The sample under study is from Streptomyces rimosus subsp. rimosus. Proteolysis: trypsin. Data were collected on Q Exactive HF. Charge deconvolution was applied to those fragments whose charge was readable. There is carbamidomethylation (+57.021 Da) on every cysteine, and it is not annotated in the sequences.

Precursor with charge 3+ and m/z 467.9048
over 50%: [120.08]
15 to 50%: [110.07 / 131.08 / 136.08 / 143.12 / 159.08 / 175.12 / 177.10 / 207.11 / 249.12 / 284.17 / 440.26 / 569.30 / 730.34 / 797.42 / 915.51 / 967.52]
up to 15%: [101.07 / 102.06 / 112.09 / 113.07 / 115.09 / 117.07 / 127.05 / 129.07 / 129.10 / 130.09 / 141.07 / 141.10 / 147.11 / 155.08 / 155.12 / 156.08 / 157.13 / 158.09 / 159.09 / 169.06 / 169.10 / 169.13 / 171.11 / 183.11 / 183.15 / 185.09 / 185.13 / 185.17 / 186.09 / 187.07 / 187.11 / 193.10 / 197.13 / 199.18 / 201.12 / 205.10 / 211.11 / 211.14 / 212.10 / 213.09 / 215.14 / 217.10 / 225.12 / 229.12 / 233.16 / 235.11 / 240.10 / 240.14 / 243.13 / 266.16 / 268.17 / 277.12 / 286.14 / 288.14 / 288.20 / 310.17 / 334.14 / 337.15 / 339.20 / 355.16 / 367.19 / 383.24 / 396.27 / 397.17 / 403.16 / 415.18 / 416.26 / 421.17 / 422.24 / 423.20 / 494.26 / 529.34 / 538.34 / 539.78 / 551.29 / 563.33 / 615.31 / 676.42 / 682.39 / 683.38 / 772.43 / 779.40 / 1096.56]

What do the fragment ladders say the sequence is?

Precursor m/z 467.9048 at 3+ works out to 1400.693 Da neutral mass.

y series, read from the C-terminus, starting from water plus a proton (19.018):
y1 147.11: +128.09 = K
y2 284.17: +137.06 = H
y3 383.24: +99.07 = V
y4 440.26: +57.02 = G
y5 569.30: +129.04 = E
y6 682.39: +113.09 = L/I
y7 797.42: +115.03 = D
y9 967.52: +170.10 = a mass that would fit A + V, or G + L/I
y10 1096.56: +129.04 = E
Going from the last y ion to the whole peptide (MH+): 305.14 = a gap (residues unknown)

These steps get as far as [gap 305.14]E[gap 170.10]DLEGVHK, leaving the gaps open. I and L are not distinguished.

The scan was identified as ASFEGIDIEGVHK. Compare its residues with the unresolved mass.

ASF accounts for the 305.14 gap (calc. 305.138).
GI accounts for the 170.10 gap (calc. 170.106).
Its calculated mass is 1400.694 Da, and the precursor gives 1400.693.

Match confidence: almost certain
Fragment assignments: imm(E) = 102.06, imm(H) = 110.07, imm(F) = 120.08, y1-H2O = 129.10, y1-NH3 = 130.09, a2 = 131.08, b2-H2O = 141.07, y1 = 147.11, b2 = 159.08, y2-H2O = 266.16, y2 = 284.17, internal GID = 286.14, b3-H2O = 288.14, internal FEG = 334.14, y3 = 383.24, internal EGID = 415.18, internal SFEG = 421.17, internal EGVH = 423.20, y4 = 440.26, y10-H2O²⁺ = 539.78, y5-H2O = 551.29, y5 = 569.30, y6 = 682.39, y7 = 797.42, y9 = 967.52, y10 = 1096.56